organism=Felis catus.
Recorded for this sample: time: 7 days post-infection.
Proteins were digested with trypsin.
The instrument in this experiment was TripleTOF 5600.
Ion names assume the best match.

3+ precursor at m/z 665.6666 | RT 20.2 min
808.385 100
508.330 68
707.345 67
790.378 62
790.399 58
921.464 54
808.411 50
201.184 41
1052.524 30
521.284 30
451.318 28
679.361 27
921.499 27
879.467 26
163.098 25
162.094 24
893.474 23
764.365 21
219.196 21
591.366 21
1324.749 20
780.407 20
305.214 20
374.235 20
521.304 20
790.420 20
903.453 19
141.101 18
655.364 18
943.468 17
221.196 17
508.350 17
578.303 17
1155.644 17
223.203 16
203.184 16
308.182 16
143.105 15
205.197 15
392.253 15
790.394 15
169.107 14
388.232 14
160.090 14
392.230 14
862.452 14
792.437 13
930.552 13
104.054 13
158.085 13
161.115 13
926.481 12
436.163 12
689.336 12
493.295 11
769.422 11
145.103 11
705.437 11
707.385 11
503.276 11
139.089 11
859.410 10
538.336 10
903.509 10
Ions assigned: {"y1 +K[iTRAQ8plex]": 451.32, "y2 +G": 508.33, "y3 +M[Oxidation]": 655.36, "y4 +N": 769.42, "y6 +SS": 943.47, "b2 +[iTRAQ8plex]-SE": 521.28, "b3 +G": 578.30, "b4 +E": 707.35, "b5 +T": 808.41, "b6 +I": 921.50, "b7 +M": 1052.52, "b2-H2O": 503.28, "b4-H2O": 689.34, "b5-H2O": 790.39, "b6-H2O": 903.45, "a2": 493.30, "imm(M)": 104.05}
Best candidate: [iTRAQ8plex]-SEGETIMSSNM[Oxidation]GK[iTRAQ8plex]
Reliability: 99%
Other contenders: none in contention
Monoisotopic mass: 1993.9910 Da
Precursor error: -6.5 ppm
Share of listed intensity explained: 31%
Bonds covered: 10 of 12
Taxon: Felis catus
Observed mass: 1993.978 Da
Order not shown by the fragments: S1-E2